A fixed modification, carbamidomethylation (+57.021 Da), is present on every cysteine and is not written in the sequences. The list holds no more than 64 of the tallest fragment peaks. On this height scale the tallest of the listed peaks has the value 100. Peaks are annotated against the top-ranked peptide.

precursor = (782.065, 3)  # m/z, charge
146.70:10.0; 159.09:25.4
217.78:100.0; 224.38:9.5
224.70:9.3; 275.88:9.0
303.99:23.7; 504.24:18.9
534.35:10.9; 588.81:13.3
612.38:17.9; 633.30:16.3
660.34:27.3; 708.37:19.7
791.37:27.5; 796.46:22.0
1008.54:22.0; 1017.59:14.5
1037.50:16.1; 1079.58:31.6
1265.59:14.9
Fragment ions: {"504.24": "y4+", "660.34": "y6+", "791.37": "y7+", "1037.50": "y9+", "1265.59": "y11+", "633.30": "y11++", "612.38": "b6+", "796.46": "b8+", "1008.54": "b10+", "1079.58": "b11+", "588.81": "b12++"}
Best hit: RVVVSAPSPDAPMFVMGVNQDK [90%]
Molecular formula: C102H166N28O31S2 | Cleavages seen: 9 of 21 | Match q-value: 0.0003 | Organism: Danio rerio | Neutral mass: 2343.173 Da

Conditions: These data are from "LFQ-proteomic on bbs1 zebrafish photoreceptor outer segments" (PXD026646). The analysed material came from Danio rerio. Sample conditions: material: photoreceptor outer segments (retina); genotype: wild type sibling; time: adult, 5 months; extract: sucrose gradient enriched outer segments. Proteolytic enzyme: trypsin. Recorded with HCD fragmentation (instrument: Q Exactive HF).